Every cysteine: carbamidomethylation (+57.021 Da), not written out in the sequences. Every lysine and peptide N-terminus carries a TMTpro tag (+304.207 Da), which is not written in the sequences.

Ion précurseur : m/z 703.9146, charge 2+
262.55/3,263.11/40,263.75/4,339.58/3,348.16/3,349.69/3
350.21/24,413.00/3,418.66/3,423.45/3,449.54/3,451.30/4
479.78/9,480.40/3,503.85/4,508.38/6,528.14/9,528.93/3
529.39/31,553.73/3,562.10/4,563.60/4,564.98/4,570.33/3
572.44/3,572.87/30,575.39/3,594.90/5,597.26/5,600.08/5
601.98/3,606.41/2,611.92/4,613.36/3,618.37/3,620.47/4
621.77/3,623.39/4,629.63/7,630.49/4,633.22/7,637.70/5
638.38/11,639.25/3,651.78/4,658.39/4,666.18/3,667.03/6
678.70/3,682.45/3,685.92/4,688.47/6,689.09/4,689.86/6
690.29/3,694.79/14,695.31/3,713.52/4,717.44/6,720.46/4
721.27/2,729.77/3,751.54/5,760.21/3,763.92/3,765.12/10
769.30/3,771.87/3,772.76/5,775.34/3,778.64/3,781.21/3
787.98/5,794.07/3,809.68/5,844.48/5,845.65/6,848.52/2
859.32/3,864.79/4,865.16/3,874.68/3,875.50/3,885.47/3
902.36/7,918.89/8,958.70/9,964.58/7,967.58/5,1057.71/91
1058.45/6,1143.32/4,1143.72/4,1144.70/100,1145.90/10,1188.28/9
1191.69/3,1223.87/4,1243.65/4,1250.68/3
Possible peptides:
  AELVQLVSPF, probability 99%
Modified residues: only the fixed ones
Mass error: +0.3 ppm
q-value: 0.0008
Protein match: Paired amphipathic helix protein Sin3a (Sin3a, Q60520)
Location: 499-508
Precursor neutral mass: 1405.815 Da
Peptide ends: one end was not made by the enzyme
Order not shown by the fragments: A1-L3, P9-F10
Peak assignments: 263.11 = y2+, 350.21 = y3+, 618.37 = b3+, 694.79 = prec-H2O++, 717.44 = b4+, 845.65 = b5+, 958.70 = b6+, 1057.71 = b7+, 1144.70 = b8+, 1145.90 = b8+ M+1

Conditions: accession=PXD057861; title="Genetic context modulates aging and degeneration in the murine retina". The biological material was derived from Mus musculus. Proteomics part of a multi-omics study of retinal aging across nine genetically diverse mouse strains (C57BL/6J, 129S1/SvImJ, NZO/HlLtJ, WSB/EiJ, CAST/EiJ, PWK/PhJ, NOD/ShiLtJ, A/J, BALB/cJ) at 4, 12 and 18+ months in both sexes. Retinal samples were randomized into TMTpro 16-plex multiplexes with a pooled carrier channel, so each run mixes strains and ages. Recorded for this sample: material: retina; mixed conditions: nine mouse strains at 4, 12 and 18 months, both sexes, plus pooled carrier channel. The enzyme used for digestion was trypsin. Instrument: Orbitrap Eclipse; fragmentation: CID. Fragment tolerance: 0.5 m/z.